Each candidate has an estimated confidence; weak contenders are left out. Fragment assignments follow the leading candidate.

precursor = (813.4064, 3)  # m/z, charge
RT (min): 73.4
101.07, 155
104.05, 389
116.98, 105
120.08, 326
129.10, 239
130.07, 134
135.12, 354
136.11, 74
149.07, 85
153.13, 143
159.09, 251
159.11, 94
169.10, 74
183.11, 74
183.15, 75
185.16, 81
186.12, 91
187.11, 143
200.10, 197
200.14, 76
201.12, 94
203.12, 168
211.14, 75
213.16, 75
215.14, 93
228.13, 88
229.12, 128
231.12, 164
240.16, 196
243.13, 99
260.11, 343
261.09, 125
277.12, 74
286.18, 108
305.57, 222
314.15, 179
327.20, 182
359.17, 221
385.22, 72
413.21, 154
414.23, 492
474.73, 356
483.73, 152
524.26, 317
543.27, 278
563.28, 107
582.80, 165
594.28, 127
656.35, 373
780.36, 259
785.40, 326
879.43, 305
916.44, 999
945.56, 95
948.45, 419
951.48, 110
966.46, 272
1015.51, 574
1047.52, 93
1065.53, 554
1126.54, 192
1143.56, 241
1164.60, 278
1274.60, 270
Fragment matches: y1 +K(+6.02) at 153.13 | y2 +S at 240.16 | y3 +S at 327.20 | y4 +S at 414.23 | y5 +E at 543.27 | y6 +L at 656.35 | y7 +E at 785.40 | y8 +M at 916.44 | y9 +V at 1015.51 | y10 +Q at 1143.56 | y11 +M at 1274.60 | b5 at 594.28 | b6 +W at 780.36 | b7 +V at 879.43 | b8 +S at 966.46 | b8++ at 483.73 | b9 +V at 1065.53 | b10 +V at 1164.60 | b10++ at 582.80 | y1-H2O at 135.12 | y1-NH3 at 136.11 | y10-NH3 at 1126.54 | y10-H2O++ at 563.28 | b8-H2O++ at 474.73 | b9-H2O at 1047.52 | b9-H2O++ at 524.26 | internal VS-CO at 159.11 | internal VS-H2O at 169.10 | internal VS at 187.11 | internal QV-CO at 200.14 | internal VM-CO at 203.12 | internal EL-CO at 215.14 | internal QV at 228.13 | internal VM at 231.12 | internal EL at 243.13 | internal MQ at 260.11 | internal ME at 261.09 | internal VSV at 286.18 | internal VMQ at 359.17 | immonium Q at 101.07 | immonium M at 104.05 | immonium W at 159.09
First choice: K(+6.02)QESDWVSVVMQVMELESSSK(+6.02) - almost certain
Formula: C91[13C]12H168N26O37S2 | Precursor error: +2.7 ppm | Matched intensity: 77% | Cleavages seen: 16 of 20 | Protein match: Angiopoietin-related protein 7 (Angptl7, Q8R1Q3) | Residues: 60-80 | Organism: Mus musculus | Order taken from the database: K1-D5

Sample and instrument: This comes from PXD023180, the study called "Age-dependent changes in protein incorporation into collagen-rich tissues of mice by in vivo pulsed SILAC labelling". Derived from Mus musculus. The sample: treatment: pulsed SILAC heavy lysine diet. The proteins had been digested by trypsin. Dissociation method: HCD.